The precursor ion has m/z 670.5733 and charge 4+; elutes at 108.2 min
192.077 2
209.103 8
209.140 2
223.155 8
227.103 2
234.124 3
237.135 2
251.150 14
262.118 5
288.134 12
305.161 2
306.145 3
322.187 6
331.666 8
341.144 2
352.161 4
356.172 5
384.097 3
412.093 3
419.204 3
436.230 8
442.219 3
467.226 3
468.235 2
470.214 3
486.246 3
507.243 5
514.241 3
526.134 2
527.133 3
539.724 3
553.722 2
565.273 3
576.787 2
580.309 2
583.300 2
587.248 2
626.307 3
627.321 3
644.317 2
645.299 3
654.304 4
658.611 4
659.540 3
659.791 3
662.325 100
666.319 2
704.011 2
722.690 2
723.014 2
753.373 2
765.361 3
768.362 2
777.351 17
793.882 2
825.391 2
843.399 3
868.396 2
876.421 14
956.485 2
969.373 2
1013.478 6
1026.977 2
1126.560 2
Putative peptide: GTFAHLSELH[+57.0215]C[+57.0215]DKLHVDPENFR
Estimated confidence: 0.50
Lower-ranked matches: GTFAHLSELHC[+57.0215]D[+57.0215]KLHVDPENFR [0.15]; GTFAHLSELHC[+57.0215]DK[+57.0215]LHVDPENFR [0.10]; other [0.25]
Neutral mass: 2678.264 Da
Ions assigned, taking the likeliest candidate: int(AH) at 209.103; int(HV-CO) at 209.140; int(HL-CO) at 223.155; int(PE) at 227.103; int(NF-CO) at 234.124; int(HV) at 237.135; int(HL) at 251.150; int(NF) at 262.118; b3-H2O at 288.134; y2-NH3 at 305.161; b3 at 306.145; y2 at 322.187; y5 2+ at 331.666; int(PEN) at 341.144; int(HVD) at 352.161; int(FAH) at 356.172; y3-NH3 at 419.204; y3 at 436.230; int(HLSE) at 467.226; a5 at 486.246; y8 2+ at 507.243; b5 at 514.241; y4 at 565.273; b6 at 627.321; y5-H2O at 644.317; y5-NH3 at 645.299; y5 at 662.325; p-NH3 4+ at 666.319; y17 3+ at 722.690; y12 2+ at 765.361; y6 at 777.351; b8-H2O at 825.391; b8 at 843.399; y7 at 876.421; b9 at 956.485; y8 at 1013.478; y16 2+ at 1026.977; y9 at 1126.560

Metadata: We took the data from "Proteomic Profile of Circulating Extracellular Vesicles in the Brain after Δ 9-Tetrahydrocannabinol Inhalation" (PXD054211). Organism: Rattus norvegicus. CSF EVs isolated by size-exclusion columns, lysed in RIPA, chloroform/methanol precipitated, reduced, alkylated, trypsin digested, C18 desalted; nanoLC-MS/MS on Q Exactive HF-X with HCD, label-free quantitation, triplicate injections. Conditions of this sample: strain: Wistar; material: cerebrospinal fluid extracellular vesicles; extract: size-exclusion EV isolation, RIPA lysis, tryptic digest. Enzymatic digestion was performed using trypsin. The data come from Q Exactive HF-X.